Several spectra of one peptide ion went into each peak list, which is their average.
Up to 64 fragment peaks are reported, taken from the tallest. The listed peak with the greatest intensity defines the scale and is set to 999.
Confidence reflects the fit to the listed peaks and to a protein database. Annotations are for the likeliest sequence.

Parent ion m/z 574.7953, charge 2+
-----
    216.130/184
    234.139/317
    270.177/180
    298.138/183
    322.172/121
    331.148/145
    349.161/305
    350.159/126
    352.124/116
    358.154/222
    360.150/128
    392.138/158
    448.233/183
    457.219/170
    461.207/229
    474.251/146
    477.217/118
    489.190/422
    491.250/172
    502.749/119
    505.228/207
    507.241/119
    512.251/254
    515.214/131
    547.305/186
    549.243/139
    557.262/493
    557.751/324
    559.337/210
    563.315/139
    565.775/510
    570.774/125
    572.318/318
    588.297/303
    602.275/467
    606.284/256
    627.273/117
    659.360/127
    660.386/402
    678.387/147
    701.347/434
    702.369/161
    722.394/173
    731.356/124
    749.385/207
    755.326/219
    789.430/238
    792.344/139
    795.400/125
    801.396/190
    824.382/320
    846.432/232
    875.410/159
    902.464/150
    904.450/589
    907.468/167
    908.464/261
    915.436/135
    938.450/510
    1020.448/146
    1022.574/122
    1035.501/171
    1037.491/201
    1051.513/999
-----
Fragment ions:
234.139 y2
349.161 y3
448.233 y4
547.305 y5
660.386 y6
789.430 y7
904.450 y8
1051.513 y9
360.150 b3
489.190 b4
602.275 b5
701.347 b6
915.436 b8
216.130 y2-H2O
331.148 y3-H2O
565.775 precursor-H2O++
358.154 DEL internal
392.138 FDE internal
457.219 DELV internal
505.228 FDEL internal
350.159 y3 isotope
Possible sequences:
* PFDELVVDSK	confident, 99%
Monoisotopic mass: 1147.5761 Da
Share of listed intensity explained: 44%
Species: Zea mays
Stretches of unproven order: S9-K10

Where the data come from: The origin of the sample is Zea mays. Fragmentation type: CID.